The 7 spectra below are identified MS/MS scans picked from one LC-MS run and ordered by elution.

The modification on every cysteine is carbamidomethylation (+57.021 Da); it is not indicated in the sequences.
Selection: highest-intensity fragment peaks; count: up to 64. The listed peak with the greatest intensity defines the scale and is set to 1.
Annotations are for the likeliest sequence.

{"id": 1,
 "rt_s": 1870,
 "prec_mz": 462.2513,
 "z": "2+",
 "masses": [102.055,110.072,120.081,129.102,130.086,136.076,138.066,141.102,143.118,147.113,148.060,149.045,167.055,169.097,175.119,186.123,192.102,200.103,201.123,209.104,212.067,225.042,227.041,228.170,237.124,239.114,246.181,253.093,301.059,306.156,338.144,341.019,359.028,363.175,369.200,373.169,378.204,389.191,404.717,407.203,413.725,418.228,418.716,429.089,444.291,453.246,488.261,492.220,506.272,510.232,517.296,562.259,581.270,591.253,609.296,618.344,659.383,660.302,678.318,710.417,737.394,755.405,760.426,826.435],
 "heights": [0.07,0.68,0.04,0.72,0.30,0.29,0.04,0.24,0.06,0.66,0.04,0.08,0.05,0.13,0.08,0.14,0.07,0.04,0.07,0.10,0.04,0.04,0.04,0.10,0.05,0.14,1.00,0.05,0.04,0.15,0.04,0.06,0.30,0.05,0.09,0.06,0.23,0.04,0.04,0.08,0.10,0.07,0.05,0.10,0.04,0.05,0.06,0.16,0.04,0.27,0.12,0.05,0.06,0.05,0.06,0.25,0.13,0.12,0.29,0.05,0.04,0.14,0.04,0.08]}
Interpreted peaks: 147.11: y1 +K, 246.18: y2 +V, 418.23: y4 +GD, 517.30: y5 +V, 618.34: y6 +T, 755.41: y7 +H, 378.20: y7²⁺, 826.44: y8 +A, 413.73: y8²⁺, 169.10: b2 +PA, 306.16: b3 +H, 407.20: b4 +T, 506.27: b5 +V, 678.32: b7 +GD, 129.10: y1-H2O, 130.09: y1-NH3, 228.17: y2-H2O, 737.39: y7-H2O, 369.20: y7-H2O²⁺, 404.72: y8-H2O²⁺, 488.26: b5-H2O, 660.30: b7-H2O, 141.10: a2, 453.25: precursor-H2O²⁺, 201.12: internal TV, 209.10: internal AH, 239.11: internal HT, 373.17: internal TVGD, 110.07: Imm-H
Suggested sequence: PAHTVGDVK - secure, 99%
Modified residues: none
Formula: C40H66N12O13
Precursor error: +0.9 ppm
Share of listed intensity explained: 69%
Protein match: Progranulin (GRN, P28799)
Location: 275-283
Neutral mass: 922.488 Da

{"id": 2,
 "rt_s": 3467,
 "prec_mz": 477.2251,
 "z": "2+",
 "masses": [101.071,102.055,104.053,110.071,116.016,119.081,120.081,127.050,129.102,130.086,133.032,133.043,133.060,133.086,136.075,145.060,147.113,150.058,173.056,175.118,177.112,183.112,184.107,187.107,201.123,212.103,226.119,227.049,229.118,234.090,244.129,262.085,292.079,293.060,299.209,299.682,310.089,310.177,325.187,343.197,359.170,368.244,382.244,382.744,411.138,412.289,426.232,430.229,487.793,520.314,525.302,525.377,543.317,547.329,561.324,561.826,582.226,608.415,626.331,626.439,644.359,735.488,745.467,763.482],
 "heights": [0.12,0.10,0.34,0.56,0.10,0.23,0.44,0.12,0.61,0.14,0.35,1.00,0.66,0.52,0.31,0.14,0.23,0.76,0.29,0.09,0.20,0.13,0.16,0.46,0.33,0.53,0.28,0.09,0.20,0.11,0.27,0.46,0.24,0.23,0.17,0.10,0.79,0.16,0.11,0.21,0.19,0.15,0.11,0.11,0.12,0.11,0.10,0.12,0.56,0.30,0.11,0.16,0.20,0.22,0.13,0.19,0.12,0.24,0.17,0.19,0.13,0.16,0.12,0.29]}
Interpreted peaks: 150.06: y1 +M, 310.09: y2 +C, 411.14: y3 +T, 244.13: b2 +DK, 343.20: b3 +V, 430.23: b4 +S, 543.32: b5 +L, 644.36: b6 +T, 292.08: y2-H2O, 226.12: b2-H2O, 325.19: b3-H2O, 525.30: b5-H2O, 104.05: Imm-M, 133.04: Imm-C(cam)
Suggested sequence: DKVSLTCM - secure, 99%
Modified residues: only the fixed ones
Formula: C38H68N10O14S2
Precursor error: -0.1 ppm
Share of listed intensity explained: 28%
Neutral mass: 952.436 Da

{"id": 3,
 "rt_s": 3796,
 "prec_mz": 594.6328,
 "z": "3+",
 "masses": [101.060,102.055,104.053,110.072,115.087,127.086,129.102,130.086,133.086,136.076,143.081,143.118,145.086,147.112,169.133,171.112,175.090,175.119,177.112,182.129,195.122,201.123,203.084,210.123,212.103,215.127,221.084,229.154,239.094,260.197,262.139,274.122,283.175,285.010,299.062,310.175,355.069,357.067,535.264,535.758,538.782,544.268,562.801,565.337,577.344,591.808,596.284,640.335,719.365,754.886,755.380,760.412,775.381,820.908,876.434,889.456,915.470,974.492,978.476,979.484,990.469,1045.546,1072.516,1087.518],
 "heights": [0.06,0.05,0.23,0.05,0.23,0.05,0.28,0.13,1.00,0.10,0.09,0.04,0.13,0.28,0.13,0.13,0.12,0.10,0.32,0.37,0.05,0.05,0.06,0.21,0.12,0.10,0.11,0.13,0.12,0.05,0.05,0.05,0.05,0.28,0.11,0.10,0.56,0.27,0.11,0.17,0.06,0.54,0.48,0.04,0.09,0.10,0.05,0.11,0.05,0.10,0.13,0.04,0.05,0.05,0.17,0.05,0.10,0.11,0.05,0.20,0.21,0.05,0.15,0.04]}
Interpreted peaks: 147.11: y1 +K, 260.20: y2 +L, 195.12: y3²⁺ +E, 760.41: y7, 1045.55: y10 +AVD, 591.81: y11²⁺ +H, 640.34: y12²⁺ +P, 719.37: y14²⁺ +AS, 754.89: y15²⁺ +A, 143.08: b2 +AA, 274.12: b3 +M, 129.10: y1-H2O, 130.09: y1-NH3, 115.09: a2, 102.06: Imm-E, 104.05: Imm-M, 110.07: Imm-H, 755.38: y15²⁺ M+1
Suggested sequence: AAMAASPHAVDGNTVELK - secure, 98%
Modified residues: none
Formula: C75H124N22O26S
Precursor error: -0.7 ppm
Share of listed intensity explained: 22%
Protein match: Heterogeneous nuclear ribonucleoprotein A0 (HNRNPA0, Q13151)
Location: 63-80
Neutral mass: 1780.877 Da

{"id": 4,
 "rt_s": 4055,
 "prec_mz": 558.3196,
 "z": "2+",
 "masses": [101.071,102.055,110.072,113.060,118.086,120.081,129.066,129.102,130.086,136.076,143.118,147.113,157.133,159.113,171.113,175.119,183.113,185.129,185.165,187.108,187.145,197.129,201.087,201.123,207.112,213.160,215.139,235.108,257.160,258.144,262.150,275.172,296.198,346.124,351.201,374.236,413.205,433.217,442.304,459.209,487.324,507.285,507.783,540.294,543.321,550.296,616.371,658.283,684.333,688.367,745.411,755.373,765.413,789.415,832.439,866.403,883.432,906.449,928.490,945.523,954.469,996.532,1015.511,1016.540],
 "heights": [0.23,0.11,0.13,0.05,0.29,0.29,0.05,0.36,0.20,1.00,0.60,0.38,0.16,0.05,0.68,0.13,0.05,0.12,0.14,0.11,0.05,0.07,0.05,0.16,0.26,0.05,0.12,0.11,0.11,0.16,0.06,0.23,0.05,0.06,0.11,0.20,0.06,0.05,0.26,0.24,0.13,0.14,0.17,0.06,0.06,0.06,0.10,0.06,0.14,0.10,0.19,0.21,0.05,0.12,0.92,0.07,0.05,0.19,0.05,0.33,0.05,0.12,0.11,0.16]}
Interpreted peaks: 147.11: y1 +K, 275.17: y2 +Q, 374.24: y3 +V, 487.32: y4 +L, 616.37: y5 +E, 745.41: y6 +E, 832.44: y7 +S, 945.52: y8 +I, 171.11: b2 +VA, 129.10: y1-H2O, 130.09: y1-NH3, 257.16: y2-H2O, 258.14: y2-NH3, 928.49: y8-NH3, 143.12: a2, 346.12: internal SEE, 459.21: internal ISEE, 101.07: Imm-Q, 102.06: Imm-E
Suggested sequence: VAISEELVQK - secure, 99%
Modified residues: none
Formula: C49H86N12O17
Precursor error: +1.1 ppm
Share of listed intensity explained: 47%
Protein match: Reticulon-4 (RTN4, Q9NQC3)
Location: 1081-1090
Neutral mass: 1114.625 Da

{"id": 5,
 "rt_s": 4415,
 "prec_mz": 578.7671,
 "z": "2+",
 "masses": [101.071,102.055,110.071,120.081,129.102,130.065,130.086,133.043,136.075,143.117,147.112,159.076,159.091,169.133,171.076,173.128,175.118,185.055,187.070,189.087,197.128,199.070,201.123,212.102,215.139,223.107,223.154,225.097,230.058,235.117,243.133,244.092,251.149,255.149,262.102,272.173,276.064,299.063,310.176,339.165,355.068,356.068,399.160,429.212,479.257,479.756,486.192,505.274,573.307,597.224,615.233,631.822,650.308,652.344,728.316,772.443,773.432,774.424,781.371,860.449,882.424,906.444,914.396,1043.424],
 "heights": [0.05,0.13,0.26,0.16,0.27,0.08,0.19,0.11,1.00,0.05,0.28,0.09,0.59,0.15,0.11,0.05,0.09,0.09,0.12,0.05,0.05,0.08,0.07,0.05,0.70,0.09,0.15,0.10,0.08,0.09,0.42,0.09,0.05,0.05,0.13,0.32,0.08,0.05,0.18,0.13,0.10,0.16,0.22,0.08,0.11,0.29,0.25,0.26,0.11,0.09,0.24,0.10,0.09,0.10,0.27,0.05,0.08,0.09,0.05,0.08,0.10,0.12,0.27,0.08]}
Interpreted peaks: 262.10: y2 +QD, 399.16: y3 +H, 486.19: y4 +S, 615.23: y5 +E, 728.32: y6 +L, 914.40: y7 +W, 243.13: b2 +IE, 429.21: b3 +W, 244.09: y2-H2O, 597.22: y5-H2O, 215.14: a2, 101.07: Imm-Q, 102.06: Imm-E, 110.07: Imm-H, 159.09: Imm-W
Suggested sequence: IEWLESHQD - secure, 99%
Modified residues: none
Formula: C51H73N13O18
Precursor error: -0.0 ppm
Share of listed intensity explained: 37%
Protein match: Endoplasmic reticulum chaperone BiP (HSPA5, P11021)
Location: 602-610
Neutral mass: 1155.520 Da

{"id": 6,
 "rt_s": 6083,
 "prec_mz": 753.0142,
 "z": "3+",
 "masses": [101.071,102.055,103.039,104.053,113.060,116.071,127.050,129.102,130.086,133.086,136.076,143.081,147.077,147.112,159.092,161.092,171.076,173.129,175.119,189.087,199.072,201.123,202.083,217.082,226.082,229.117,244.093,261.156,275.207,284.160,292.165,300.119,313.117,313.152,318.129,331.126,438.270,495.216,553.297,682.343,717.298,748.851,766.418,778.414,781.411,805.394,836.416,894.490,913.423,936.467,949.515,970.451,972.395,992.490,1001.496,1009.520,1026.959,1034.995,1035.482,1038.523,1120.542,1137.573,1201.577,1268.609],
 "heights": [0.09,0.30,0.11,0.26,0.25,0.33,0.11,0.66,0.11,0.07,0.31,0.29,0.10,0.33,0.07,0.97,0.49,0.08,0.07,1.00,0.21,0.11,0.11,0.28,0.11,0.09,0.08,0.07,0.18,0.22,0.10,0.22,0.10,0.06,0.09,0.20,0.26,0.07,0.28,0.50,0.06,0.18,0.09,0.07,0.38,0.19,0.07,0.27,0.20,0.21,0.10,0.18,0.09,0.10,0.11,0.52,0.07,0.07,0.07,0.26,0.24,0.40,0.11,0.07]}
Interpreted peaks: 147.11: y1 +K, 275.21: y2 +K, 438.27: y3 +Y, 553.30: y4 +D, 682.34: y5 +E, 781.41: y6 +V, 894.49: y7 +L, 1009.52: y8 +D, 1137.57: y9 +Q, 1268.61: y10 +M, 748.85: y12²⁺ +NN, 805.39: y13²⁺ +L, 913.42: y15²⁺ +SE, 970.45: y16²⁺ +N, 189.09: b2 +TS, 318.13: b3 +Q[Deamidated], 129.10: y1-H2O, 130.09: y1-NH3, 992.49: y8-NH3, 1120.54: y9-NH3, 171.08: b2-H2O, 300.12: b3-H2O, 972.40: b9-NH3, 161.09: a2, 199.07: internal SQ[Deamidated]-H2O, 201.12: internal DL-CO, 202.08: internal NS, 217.08: internal SQ[Deamidated], 229.12: internal DL, 244.09: internal Q[Deamidated]N, 292.17: internal YK, 331.13: internal SQ[Deamidated]N, 101.07: Imm-Q, 102.06: Imm-E, 104.05: Imm-M, 136.08: Imm-Y
Suggested sequence: TSQ[Deamidated]NSELNNMQDLVEDYKK - secure, 99%
Modified residues: deamidation on Q3
Formula: C93H149N25O38S
Precursor error: -0.4 ppm
Share of listed intensity explained: 75%
Protein match: Keratin, type II cytoskeletal 2 epidermal (KRT2, P35908)
Location: 248-266
Neutral mass: 2256.021 Da

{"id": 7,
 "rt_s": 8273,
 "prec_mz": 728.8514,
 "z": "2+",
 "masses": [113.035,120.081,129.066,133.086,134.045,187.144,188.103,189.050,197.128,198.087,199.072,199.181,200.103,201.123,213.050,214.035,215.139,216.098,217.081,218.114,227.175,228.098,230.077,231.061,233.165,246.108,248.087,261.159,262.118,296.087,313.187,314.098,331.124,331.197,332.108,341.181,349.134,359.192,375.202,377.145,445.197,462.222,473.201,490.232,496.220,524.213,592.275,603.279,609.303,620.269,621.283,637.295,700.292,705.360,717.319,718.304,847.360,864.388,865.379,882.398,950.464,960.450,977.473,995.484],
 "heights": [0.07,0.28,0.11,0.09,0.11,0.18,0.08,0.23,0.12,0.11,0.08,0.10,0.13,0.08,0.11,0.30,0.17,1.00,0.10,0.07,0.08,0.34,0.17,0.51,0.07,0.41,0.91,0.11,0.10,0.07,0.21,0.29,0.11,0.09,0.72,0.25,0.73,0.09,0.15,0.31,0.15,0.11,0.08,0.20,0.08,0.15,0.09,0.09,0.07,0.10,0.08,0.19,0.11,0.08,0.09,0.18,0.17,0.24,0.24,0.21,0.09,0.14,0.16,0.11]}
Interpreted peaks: 134.05: y1 +D, 248.09: y2 +N, 349.13: y3 +T, 462.22: y4 +I, 246.11: b3 +SGT, 359.19: b4 +I, 621.28: b6 +FD, 882.40: b8 +NF, 995.48: b9 +L, 230.08: y2-H2O, 231.06: y2-NH3, 331.12: y3-H2O, 332.11: y3-NH3, 445.20: y4-NH3, 228.10: b3-H2O, 341.18: b4-H2O, 603.28: b6-H2O, 717.32: b7-H2O, 718.30: b7-NH3, 864.39: b8-H2O, 865.38: b8-NH3, 977.47: b9-H2O, 218.11: a3, 331.20: a4, 187.14: internal TI-CO, 188.10: internal TN-CO, 197.13: internal TI-H2O, 198.09: internal TN-H2O, 199.18: internal LI-CO, 215.14: internal TI, 216.10: internal TN, 227.18: internal LI, 233.17: internal IF-CO, 261.16: internal IF, 262.12: internal NF, 375.20: internal NFL, 377.15: internal FDN, 490.23: internal IFDN, 524.21: internal FDNF, 120.08: Imm-F
Suggested sequence: SGTIFDNFLITND - secure, 99%
Modified residues: none
Formula: C65H97N15O23
Precursor error: +0.0 ppm
Share of listed intensity explained: 75%
Protein match: Calreticulin (CALR, P27797)
Location: 323-335
Neutral mass: 1455.688 Da

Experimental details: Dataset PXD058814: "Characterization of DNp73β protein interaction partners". The sample was obtained from Homo sapiens. Recorded for this sample: strain: Saos-2; material: cells; genotype: adenoviral overexpression of DNp73beta; extract: co-immunoprecipitate. Digestion enzyme: trypsin. Setup: Q Exactive HF, HCD.